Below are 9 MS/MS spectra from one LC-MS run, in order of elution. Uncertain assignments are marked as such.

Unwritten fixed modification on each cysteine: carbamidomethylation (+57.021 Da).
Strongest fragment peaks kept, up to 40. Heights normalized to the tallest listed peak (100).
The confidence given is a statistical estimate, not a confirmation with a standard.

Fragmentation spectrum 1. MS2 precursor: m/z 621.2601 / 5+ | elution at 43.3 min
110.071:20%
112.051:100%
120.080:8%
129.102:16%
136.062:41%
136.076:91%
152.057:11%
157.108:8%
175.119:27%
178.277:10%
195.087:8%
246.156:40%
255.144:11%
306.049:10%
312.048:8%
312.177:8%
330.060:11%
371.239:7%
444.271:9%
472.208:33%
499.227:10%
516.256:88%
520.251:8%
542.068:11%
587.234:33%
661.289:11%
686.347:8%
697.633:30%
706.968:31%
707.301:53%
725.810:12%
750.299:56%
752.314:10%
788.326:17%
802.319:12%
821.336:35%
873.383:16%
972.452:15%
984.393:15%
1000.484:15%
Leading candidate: RPFDPNDRCYECGEKGHYAYDCHR, probability 90%
Modifications: only the fixed ones; Precursor error: -2.4 ppm; Source protein: Serine/arginine-rich splicing factor 7 (Srsf7, Q8BL97); Taxon: Mus musculus
Marked peaks: 136.076: imm(Y), 516.256: b4, 750.299: y5, 707.301: b17^3+ iso1, 821.336: y6, 472.208: y3, 587.234: y4, 706.968: b17^3+, 175.119: y1, 110.071: imm(H), 984.393: y7, 725.810: b11^2+, 661.289: b10^2+, 499.227: b4-17, 195.087: internal-GH, 120.080: imm(F), 312.177: y2, 157.108: y1-18

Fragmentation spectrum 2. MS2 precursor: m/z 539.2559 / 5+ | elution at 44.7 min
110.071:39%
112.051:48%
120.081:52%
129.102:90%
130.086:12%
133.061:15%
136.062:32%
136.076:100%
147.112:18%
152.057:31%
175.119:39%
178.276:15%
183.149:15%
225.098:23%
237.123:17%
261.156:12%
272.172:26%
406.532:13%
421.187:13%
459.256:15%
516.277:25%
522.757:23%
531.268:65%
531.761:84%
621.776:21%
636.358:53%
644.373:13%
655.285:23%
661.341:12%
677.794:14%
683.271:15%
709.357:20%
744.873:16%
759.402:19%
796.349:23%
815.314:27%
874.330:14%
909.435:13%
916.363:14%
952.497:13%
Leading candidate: HSYFEKPKVDDEPM(ox)DVDKGPGSAK, probability 90%
Modifications: oxidation on M14; Precursor error: -2.1 ppm; Source protein: Protein Red (Ik, Q9Z1M8); Taxon: Mus musculus
Marked peaks: 136.076: imm(Y), 129.102: y1-18, 120.081: imm(F), 110.071: imm(H), 516.277: y6, 225.098: b2, 759.402: y8, 147.112: y1, 459.256: y5, 644.373: y7, 406.532: y12^3+, 130.086: y1-17

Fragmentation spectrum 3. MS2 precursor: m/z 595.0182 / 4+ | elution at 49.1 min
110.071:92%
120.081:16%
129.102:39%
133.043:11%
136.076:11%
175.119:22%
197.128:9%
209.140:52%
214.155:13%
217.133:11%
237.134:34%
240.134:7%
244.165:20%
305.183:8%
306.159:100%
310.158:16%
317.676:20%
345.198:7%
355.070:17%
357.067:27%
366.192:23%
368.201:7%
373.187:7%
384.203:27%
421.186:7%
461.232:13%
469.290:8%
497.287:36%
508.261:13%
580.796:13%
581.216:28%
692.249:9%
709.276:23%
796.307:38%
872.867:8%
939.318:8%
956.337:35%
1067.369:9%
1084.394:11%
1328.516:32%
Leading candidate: HVFIHTGEKPFQCSQCDMR, probability 90%
Modifications: only the fixed ones; Precursor error: -5.2 ppm
Marked peaks: 306.159: y2, 110.071: imm(H), 209.140: a2, 796.307: y6, 497.287: b4, 956.337: y7, 237.134: b2, 1328.516: y10, 581.216: y4, 384.203: b3, 366.192: b3-18, 709.276: y5, 175.119: y1, 317.676: b5^2+, 120.081: imm(F), 461.232: b8^2+, 133.043: imm(C(cam)), 1084.394: y8, 692.249: y5-17, 1067.369: y8-17, 469.290: a4, 939.318: y7-17, 421.186: y3, 373.187: internal-PFQ, 368.201: b6^2+

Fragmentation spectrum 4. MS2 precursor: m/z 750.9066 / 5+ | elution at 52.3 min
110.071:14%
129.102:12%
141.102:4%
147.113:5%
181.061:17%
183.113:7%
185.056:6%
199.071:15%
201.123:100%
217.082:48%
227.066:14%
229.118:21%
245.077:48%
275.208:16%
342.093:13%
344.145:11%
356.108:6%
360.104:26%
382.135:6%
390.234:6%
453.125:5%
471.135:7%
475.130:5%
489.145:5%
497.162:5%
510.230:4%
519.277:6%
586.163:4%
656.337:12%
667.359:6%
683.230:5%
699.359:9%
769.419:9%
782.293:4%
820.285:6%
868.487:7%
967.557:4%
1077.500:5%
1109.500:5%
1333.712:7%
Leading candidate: DLDEDEDEDEDDVGEHEDDHPGM(ox)EVVLHEDKK, probability 85%; alternatively none of these, probability 15%
Modifications: oxidation on M23; Precursor error: +1.3 ppm; Source protein: 116 kDa U5 small nuclear ribonucleoprotein component (Eftud2, O08810); Taxon: Mus musculus
Marked peaks: 201.123: a2, 217.082: internal-DE-28, 245.077: internal-DE, 360.104: internal-DED, 229.118: b2, 275.208: y2, 227.066: internal-DE-18, 110.071: imm(H), 342.093: internal-DED-18, 129.102: y1-18, 656.337: y5, 344.145: b3, 769.419: y6, 699.359: y12^2+, 1333.712: y12-64, 868.487: y7, 382.135: internal-HED, 519.277: y4, 667.359: y12-64^2+, 390.234: y3, 475.130: internal-DEDD, 147.113: y1, 489.145: internal-DEDE, 497.162: internal-HEDD, 510.230: internal-HEDK, 967.557: y8

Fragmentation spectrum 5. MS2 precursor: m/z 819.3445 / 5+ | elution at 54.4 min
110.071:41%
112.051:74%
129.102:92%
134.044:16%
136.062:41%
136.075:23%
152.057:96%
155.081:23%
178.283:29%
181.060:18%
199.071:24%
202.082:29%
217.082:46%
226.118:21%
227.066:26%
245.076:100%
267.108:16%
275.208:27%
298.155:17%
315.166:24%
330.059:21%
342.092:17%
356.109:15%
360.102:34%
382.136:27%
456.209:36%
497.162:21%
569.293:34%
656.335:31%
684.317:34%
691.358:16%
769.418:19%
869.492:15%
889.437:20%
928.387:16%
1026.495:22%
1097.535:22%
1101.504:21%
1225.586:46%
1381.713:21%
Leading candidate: ETKDLDEDEDEDEDDVGEHEDDHPGMEVVLHEDKK, probability 60%; alternatively none of these, probability 40%
Marked peaks: 129.102: y1-18, 110.071: imm(H), 456.209: b4-18, 360.102: internal-DED, 569.293: b5-18, 684.317: b6-18, 656.335: y5, 382.136: internal-HED, 275.208: y2, 497.162: internal-HEDD, 1381.713: y12, 769.418: y6, 342.092: internal-DED-18, 928.387: b8-18, 691.358: y12^2+

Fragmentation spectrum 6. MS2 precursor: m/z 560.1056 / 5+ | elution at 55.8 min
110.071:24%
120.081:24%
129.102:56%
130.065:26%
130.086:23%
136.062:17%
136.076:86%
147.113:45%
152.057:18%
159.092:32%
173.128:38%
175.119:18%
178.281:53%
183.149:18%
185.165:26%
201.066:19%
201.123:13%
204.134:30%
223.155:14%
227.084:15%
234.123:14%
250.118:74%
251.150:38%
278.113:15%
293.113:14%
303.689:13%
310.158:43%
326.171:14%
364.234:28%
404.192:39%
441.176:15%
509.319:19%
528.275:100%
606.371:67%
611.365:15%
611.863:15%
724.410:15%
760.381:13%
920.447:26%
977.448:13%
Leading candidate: LHLLAHSRPPVPEWSINQDPPKHK, probability 90%
Modifications: none; Precursor error: -2.4 ppm; Source protein: Nucleolar protein 6 (Nol6, Q8R5K4); Taxon: Mus musculus
Marked peaks: 606.371: y5, 129.102: y1-18, 147.113: y1, 251.150: b2, 159.092: imm(W), 364.234: b3, 110.071: imm(H), 130.086: y1-17, 509.319: y4, 724.410: b13^2+, 611.863: b11^2+ iso1, 611.365: b11^2+, 223.155: a2, 326.171: internal-VPE, 303.689: y5^2+

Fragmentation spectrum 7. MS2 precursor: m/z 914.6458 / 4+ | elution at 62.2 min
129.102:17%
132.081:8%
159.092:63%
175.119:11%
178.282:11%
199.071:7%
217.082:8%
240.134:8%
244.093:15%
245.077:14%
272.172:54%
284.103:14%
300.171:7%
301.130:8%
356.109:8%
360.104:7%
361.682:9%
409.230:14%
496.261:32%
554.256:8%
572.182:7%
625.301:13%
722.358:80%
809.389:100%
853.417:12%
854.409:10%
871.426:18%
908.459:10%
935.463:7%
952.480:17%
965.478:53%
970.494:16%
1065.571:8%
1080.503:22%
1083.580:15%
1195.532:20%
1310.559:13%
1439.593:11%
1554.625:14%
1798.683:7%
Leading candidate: QKAQDATAGVLWNEEDTDEDEDDDGVSPESHPR, probability 99%
Modifications: none; Precursor error: +2.0 ppm; Source protein: 28S rRNA (cytosine-C(5))-methyltransferase (Nop2, Q922K7); Taxon: Mus musculus
Marked peaks: 809.389: y7, 722.358: y6, 159.092: imm(W), 272.172: y2, 965.478: y9, 496.261: y4, 1080.503: y10, 1195.532: y11, 871.426: b9, 952.480: b10-18, 970.494: b10, 244.093: internal-QD, 1083.580: b11, 409.230: y3, 1554.625: y14, 245.077: internal-ED, 1310.559: y12, 625.301: y5, 853.417: b9-18, 175.119: y1, 1439.593: y13, 908.459: y8, 361.682: y6^2+, 217.082: internal-DT, 240.134: b2-17, 301.130: internal-WN, 554.256: b5-17, 1065.571: b11-18, 360.104: internal-DED, 300.171: internal-LW, 199.071: internal-DT-18, 1798.683: y16

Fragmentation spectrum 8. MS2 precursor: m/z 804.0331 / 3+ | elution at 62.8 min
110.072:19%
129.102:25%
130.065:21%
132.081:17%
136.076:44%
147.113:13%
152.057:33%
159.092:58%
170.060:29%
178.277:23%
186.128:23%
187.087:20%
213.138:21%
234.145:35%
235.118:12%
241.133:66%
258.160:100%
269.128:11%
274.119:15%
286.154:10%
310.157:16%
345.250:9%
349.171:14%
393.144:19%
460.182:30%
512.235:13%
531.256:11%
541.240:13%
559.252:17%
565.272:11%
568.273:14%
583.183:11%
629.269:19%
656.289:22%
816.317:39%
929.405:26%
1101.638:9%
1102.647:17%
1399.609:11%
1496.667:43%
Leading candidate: WVSSM(ox)AVHPAGDNIICGSYDSK, probability 90%
Modifications: oxidation on M5; Precursor error: +1.9 ppm; Source protein: Ribosome biogenesis protein BOP1 (Bop1, P97452); Taxon: Mus musculus
Marked peaks: 258.160: a2, 159.092: imm(W), 136.076: imm(Y), 1496.667: y14, 816.317: y7, 234.145: y2, 929.405: y8, 129.102: y1-18, 656.289: y6, 393.144: internal-SSM(ox)A, 110.072: imm(H), 349.171: y3, 568.273: internal-PAGDNI, 147.113: y1, 512.235: y4, 235.118: internal-HP, 1399.609: y13, 286.154: b2

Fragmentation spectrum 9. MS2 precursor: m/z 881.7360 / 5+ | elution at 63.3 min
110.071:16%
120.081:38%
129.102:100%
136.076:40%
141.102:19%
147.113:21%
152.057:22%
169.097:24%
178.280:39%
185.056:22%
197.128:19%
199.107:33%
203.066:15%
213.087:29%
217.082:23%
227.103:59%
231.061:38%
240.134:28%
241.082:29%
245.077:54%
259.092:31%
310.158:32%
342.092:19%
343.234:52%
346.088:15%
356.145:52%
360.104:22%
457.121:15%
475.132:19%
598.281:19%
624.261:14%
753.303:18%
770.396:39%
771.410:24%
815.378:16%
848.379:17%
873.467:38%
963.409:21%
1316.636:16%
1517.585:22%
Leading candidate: VKLDEDDEDDDEDDEDDEDDDDDDFDEEETEEKVPVK, probability 60%; alternatively none of these, probability 40%
Marked peaks: 129.102: y1-18, 343.234: y3, 120.081: imm(F), 147.113: y1, 1316.636: y11, 815.378: b7

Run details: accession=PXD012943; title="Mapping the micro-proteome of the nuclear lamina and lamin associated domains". The sample originates from Mus musculus. Proximity labelling (BioID with BioSITe peptide enrichment) in mouse fibroblasts maps proteins at the nuclear lamina and lamin-associated domains (LADs). Cells expressing BirA-m6A-tracer with DD-Dam-LMNB1 were grown with or without shield-1 ligand, and compared with LAP2β-BioID and BirA-m6A-tracer-only controls. Nuclei isolated, lysed in urea, trypsin digested, biotinylated peptides enriched with anti-biotin antibody (BioSITe), C18 desalted; nanoLC-MS/MS on Orbitrap Fusion Lumos, 95 min gradient, HCD. The proteins had been digested by trypsin. Which fragmentation method? HCD.